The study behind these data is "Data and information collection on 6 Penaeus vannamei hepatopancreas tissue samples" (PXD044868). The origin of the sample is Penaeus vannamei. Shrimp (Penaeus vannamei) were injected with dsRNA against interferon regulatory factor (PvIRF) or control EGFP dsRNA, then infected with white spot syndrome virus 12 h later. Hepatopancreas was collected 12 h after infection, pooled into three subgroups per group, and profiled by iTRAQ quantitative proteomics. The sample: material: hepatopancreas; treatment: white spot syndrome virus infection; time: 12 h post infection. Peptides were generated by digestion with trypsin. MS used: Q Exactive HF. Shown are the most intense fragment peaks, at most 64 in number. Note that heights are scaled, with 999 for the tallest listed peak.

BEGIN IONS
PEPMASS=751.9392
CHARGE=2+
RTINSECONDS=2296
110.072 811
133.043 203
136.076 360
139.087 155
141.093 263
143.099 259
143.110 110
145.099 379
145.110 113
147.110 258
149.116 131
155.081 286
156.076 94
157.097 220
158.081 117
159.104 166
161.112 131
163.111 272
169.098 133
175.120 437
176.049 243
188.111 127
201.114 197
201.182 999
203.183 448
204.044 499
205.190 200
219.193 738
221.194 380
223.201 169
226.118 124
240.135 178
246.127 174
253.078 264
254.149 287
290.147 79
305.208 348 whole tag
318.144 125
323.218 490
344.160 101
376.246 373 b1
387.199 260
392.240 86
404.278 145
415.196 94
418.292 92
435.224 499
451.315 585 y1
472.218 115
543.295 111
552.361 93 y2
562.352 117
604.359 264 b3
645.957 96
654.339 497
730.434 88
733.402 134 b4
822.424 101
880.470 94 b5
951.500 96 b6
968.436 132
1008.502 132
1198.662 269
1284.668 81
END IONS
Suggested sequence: [iTRAQ8plex]-ALDEFATK[iTRAQ8plex]
Confidence: highly likely, 90%
Modifications: an iTRAQ 8-plex tag on the N-terminus and an iTRAQ 8-plex tag on K8 | Molecular formula: C54[13C]14H111N15[15N]2O20 | Monoisotopic mass: 1501.8602 Da | Error: +2.4 ppm | Explained intensity: 13% | Bonds covered: 6 of 7 | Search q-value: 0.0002 | Protein: Spectrin alpha chain (C7M84_018870, A0A3R7LUE4) | Protein positions: 529-536 | Protein's organism: Penaeus vannamei | Residues the ladder does not order: L2-D3